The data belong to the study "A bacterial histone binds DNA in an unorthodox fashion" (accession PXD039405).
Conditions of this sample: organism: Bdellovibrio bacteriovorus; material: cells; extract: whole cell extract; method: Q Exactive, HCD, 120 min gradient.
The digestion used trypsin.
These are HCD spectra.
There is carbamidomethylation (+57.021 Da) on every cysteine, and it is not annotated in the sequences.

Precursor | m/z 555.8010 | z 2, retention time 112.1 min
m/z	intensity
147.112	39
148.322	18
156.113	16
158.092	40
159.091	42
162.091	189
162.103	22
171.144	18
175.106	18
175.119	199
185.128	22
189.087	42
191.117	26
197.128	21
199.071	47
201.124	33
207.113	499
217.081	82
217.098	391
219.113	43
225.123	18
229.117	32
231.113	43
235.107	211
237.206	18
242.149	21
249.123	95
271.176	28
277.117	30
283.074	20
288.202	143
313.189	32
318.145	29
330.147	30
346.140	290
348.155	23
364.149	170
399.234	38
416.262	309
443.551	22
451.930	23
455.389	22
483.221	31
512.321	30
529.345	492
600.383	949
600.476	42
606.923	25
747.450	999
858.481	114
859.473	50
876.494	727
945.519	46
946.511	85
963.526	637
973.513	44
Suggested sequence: FSEFALQLR (0.99)
Elemental formula: C52H79N13O14; Theoretical neutral mass: 1109.5869 Da; Precursor mass error: +0.5 ppm; Share of listed intensity explained: 89%; Bond coverage: 8 of 8; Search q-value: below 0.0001; Source protein: Small ribosomal subunit protein uS4A (rpsD1, Q6MJ35); Position in protein: 50-58; Taxon: Bdellovibrio bacteriovorus; Residues the ladder does not order: none
Fragment matches: y1-NH3 158.09 | y1 175.12 | internal AL 185.13 | internal SE-CO 189.09 | internal FA-CO 191.12 | internal SE-H2O 199.07 | a2 207.11 | internal SE 217.08 | b2-H2O 217.10 | internal FA 219.11 | b2 235.11 | internal LQ 242.15 | internal EF-CO 249.12 | y2-NH3 271.18 | internal EF 277.12 | y2 288.20 | internal ALQ 313.19 | internal EFA-H2O 330.15 | b3-H2O 346.14 | internal EFA 348.16 | b3 364.15 | y3-NH3 399.23 | y3 416.26 | y4-NH3 512.32 | y4 529.35 | y5 600.38 | y6 747.45 | y7-H2O 858.48 | y7-NH3 859.47 | y7 876.49 | y8-H2O 945.52 | y8 963.53